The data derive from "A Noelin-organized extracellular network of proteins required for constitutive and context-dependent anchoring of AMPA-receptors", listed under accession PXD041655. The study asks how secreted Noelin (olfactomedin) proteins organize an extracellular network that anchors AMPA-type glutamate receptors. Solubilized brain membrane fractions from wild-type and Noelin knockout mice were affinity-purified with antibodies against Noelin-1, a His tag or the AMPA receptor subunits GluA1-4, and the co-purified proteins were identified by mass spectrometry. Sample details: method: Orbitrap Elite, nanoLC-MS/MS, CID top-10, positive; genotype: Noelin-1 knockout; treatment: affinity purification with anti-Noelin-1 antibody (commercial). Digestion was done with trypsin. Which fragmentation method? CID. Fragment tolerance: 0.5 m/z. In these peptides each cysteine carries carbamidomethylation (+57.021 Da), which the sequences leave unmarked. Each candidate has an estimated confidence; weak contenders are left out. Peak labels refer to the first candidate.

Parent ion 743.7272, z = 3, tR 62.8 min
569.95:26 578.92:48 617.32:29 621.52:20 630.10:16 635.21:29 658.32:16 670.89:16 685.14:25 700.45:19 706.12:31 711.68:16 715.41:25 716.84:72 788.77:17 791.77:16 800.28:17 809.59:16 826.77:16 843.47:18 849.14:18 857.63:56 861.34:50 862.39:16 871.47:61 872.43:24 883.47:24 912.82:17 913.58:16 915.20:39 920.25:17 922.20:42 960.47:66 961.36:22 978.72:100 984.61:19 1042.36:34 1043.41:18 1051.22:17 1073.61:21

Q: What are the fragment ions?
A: 617.32 y5, 861.34 y7 +ED, 960.47 y8 +V, 1073.61 y9 +L, 658.32 y11++ +KL, 715.41 y12++ +D, 857.63 y14++ +HF, 922.20 y15++ +E, 978.72 y16++ +I, 706.12 y17+++ +C, 800.28 b6, 915.20 b7 +D, 578.92 b9++ +KL, 685.14 b11++ +LV, 984.61 b16++, 1042.36 b17++ +D, 635.21 b5-H2O or b10++, 862.39 y7 M+1, 961.36 y8 M+1

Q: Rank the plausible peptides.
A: LCIEHFDKLLVEDLNKDK
Posterior probability: 0.99

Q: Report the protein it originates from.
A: Zinc transporter ZIP10 (Slc39a10, Q6P5F6, Mus musculus), residues 377 to 394 (not unique: other genes encoding it, 1).

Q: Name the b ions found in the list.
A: b6, b7, b9, b11, b16 and b17.

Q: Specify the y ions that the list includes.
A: y5, y7, y8, y9, y11, y12, y14, y15, y16 and y17.

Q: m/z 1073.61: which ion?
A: That's y9 at m/z 1073.61, in other words the last 9 residues (LVEDLNKDK), charge 1+.